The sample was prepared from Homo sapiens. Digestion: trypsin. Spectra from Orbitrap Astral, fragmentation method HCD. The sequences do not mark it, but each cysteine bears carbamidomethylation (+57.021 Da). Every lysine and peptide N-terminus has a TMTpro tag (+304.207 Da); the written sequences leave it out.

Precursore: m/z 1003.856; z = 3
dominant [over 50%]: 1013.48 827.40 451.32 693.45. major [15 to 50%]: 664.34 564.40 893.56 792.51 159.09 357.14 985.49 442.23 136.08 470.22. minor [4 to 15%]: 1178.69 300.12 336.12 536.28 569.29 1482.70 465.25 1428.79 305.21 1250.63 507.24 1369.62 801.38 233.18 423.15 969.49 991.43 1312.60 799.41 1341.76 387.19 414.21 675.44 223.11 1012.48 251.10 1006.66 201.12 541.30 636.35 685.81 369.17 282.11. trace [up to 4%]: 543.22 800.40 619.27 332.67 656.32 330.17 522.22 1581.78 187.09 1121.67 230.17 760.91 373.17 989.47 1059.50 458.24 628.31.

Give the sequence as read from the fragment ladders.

The precursor ion (m/z 1003.856, charge 3+) has a neutral mass of 3008.546 Da.

From the C-terminus, the y series, with water plus one proton (19.018) as its origin:
y1 451.32: +432.30 = K(+304.21)
y2 564.40: +113.08 = L/I
y3 693.45: +129.05 = E
y4 792.51: +99.06 = V
y5 893.56: +101.05 = T
y6 1006.66: +113.10 = L/I
y7 1121.67: +115.01 = D
y8 1178.69: +57.02 = G
y9 1341.76: +163.07 = Y
y10 1428.79: +87.03 = S
From the final y ion to the whole peptide (MH+): 1580.76 = a stretch of undetermined residues

b ions: N-terminus first, starting mass one proton (1.007):
b1 465.25: +464.24 = C(+57.02) with the terminal +304.21
b2 536.28: +71.03 = A
b3 664.34: +128.06 = Q
b4 827.40: +163.06 = Y
b5 1013.48: +186.08 = W
b 1312.60: +299.12 = a stretch of undetermined residues
b 1369.62: +57.02 = G
b 1482.70: +113.08 = L/I
b 1581.78: +99.08 = V

The steps fix CAQYW[gap 299.12]GLVSYGDLTVELK, where a mass stands for residues that they leave open. I and L are not distinguished.

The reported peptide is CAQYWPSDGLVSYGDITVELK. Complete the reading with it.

299.12 = PSD (calculated 299.112)
Peptide mass: 3008.545 Da (calculated).

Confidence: 0.99
Identified fragments: Y immonium (136.08), W immonium (159.09), TV internal (201.12), SY-CO internal (223.11), SY internal (251.10), PSD-H2O internal (282.11), PSD internal (300.12), cleaved tag (305.21), DIT internal (330.17), YGD internal (336.12), PSDG internal (357.14), SDGL internal (373.17), GDIT internal (387.19), SYGD internal (423.15), y1 (451.32), b1 (465.25), PSDGL internal (470.22), b2 (536.28), y2 (564.40), PSDGLV internal (569.29), a3 (636.35), b3 (664.34), y3-H2O (675.44), y3 (693.45), y4 (792.51), a4 (799.41), b4 (827.40), y5 (893.56), a5 (985.49), y6 (1006.66), b5 (1013.48), y7 (1121.67), y8 (1178.69), b8 (1312.60), y9 (1341.76), b9 (1369.62), y10 (1428.79), b10 (1482.70), b11 (1581.78)